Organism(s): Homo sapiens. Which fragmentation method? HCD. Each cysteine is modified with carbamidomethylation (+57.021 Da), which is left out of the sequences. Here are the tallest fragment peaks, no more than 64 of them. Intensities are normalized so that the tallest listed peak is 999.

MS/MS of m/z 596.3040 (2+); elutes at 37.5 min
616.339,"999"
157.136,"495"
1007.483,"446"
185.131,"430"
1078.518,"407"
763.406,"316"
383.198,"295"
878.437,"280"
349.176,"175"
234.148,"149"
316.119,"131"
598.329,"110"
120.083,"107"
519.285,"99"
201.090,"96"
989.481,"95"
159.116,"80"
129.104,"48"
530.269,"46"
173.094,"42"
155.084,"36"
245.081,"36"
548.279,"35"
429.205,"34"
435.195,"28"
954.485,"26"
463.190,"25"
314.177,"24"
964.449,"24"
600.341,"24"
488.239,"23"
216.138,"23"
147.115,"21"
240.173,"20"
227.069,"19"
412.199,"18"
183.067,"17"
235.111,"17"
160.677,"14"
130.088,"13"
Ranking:
1) IAEDFPGIDSK	99%
Monoisotopic mass: 1190.5819 Da | Mass error: +9.7 ppm | Intensity explained: 93% | Observed mass: 1190.593 Da
Matched peaks: 120.08: Imm-F, 129.10: y1-H2O, 130.09: y1-NH3, 147.12: y1, 155.08: internal PG, 157.14: a2, 173.09: internal AE-CO, 185.13: b2, 201.09: internal AE, 216.14: y2-H2O, 227.07: internal ED-H2O, 234.15: y2, 245.08: internal ED, 314.18: b3, 316.12: internal AED, 349.18: y3, 383.20: internal PGID, 429.21: b4, 463.19: internal AEDF, 519.29: y5, 598.33: y6-H2O, 616.34: y6, 763.41: y7, 878.44: y8, 989.48: y9-H2O, 1007.48: y9, 1078.52: y10